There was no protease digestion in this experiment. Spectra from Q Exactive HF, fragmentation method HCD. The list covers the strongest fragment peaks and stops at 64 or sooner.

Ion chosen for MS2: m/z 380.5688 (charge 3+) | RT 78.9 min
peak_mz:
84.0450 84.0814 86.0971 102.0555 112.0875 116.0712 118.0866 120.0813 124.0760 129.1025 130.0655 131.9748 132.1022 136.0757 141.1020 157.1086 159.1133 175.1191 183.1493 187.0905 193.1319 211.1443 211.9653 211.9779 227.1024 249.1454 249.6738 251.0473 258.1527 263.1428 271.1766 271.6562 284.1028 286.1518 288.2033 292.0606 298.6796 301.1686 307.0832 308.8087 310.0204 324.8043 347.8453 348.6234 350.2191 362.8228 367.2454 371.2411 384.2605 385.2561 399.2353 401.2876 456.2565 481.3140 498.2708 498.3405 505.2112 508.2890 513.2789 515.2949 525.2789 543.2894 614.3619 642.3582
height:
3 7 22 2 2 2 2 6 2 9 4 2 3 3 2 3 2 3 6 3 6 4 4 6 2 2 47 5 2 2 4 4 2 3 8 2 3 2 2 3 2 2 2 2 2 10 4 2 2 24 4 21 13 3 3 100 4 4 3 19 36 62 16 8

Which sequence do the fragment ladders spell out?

Precursor m/z 380.5688 at 3+ works out to 1138.685 Da neutral mass.

y ladder as read from the C-terminus, with water plus a proton (19.018) as the base:
y1 132.1022: +113.0844 = L/I
y2 288.2033: +156.1011 = R
y3 401.2876: +113.0843 = L/I
y4 498.3405: +97.0529 = P
Step from the last y ion to MH+: 641.35 = an unassigned stretch

The b series goes from the N-terminus, and its starting value is a proton (1.007):
b2 286.1518: +285.1445 = a gap that may be E + R, or V + W (this step gives no order)
b3 399.2353: +113.0835 = L/I
b4 456.2565: +57.0212 = G
b5 543.2894: +87.0329 = S
b6 642.3582: +99.0688 = V

From these steps alone: [285.1445]LGSVPLRL. L is written for L/I.

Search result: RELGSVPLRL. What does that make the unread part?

285.1445 Da is RE, whose residues add up to 285.144.
Total: 1138.682 Da calculated, 1138.685 Da from the precursor.

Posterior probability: 0.99
Fragment ions: imm. E-H2O = 84.0450; imm. L/I = 86.0971; imm. E = 102.0555; imm. R-NH3 = 112.0875; y1 = 132.1022; int(PL-CO) = 183.1493; int(PL) = 211.1443; y4^2 = 249.6738; b5-H2O^2 = 263.1428; y2-NH3 = 271.1766; b2 = 286.1518; y2 = 288.2033; int(PLR) = 367.2454; y3-NH3 = 384.2605; b3 = 399.2353; y3 = 401.2876; b4 = 456.2565; y4-NH3 = 481.3140; y4 = 498.3405; a5 = 515.2949; b5-H2O = 525.2789; b5 = 543.2894; a6 = 614.3619; b6 = 642.3582